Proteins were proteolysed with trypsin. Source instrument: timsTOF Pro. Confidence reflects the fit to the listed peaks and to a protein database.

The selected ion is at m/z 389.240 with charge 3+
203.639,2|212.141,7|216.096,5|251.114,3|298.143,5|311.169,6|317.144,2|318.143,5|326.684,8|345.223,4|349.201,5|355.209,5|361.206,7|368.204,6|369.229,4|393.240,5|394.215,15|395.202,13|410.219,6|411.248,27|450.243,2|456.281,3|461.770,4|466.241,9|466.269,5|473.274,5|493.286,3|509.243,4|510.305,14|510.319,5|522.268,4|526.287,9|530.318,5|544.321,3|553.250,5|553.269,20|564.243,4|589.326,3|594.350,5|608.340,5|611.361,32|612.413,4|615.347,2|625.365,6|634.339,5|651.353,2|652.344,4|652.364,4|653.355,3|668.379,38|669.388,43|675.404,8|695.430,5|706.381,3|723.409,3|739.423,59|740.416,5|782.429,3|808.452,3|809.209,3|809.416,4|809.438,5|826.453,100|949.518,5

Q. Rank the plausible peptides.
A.
- LLISAGTVHVR | very high, 99%

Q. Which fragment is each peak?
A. 317.144 = SAGT internal, 361.206 = y7-H2O++, 394.215 = y3-NH3, 395.202 = GTVH internal, 411.248 = y3, 493.286 = y4-NH3, 510.319 = y4, 611.361 = y5, 651.353 = y6-NH3, 668.379 = y6, 739.423 = y7, 808.452 = y8-H2O, 809.416 = y8-NH3, 826.453 = y8

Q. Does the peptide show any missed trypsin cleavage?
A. None were missed.

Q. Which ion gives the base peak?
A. At m/z 826.453: y8, corresponding to the last 8 residues (SAGTVHVR), charge 1+.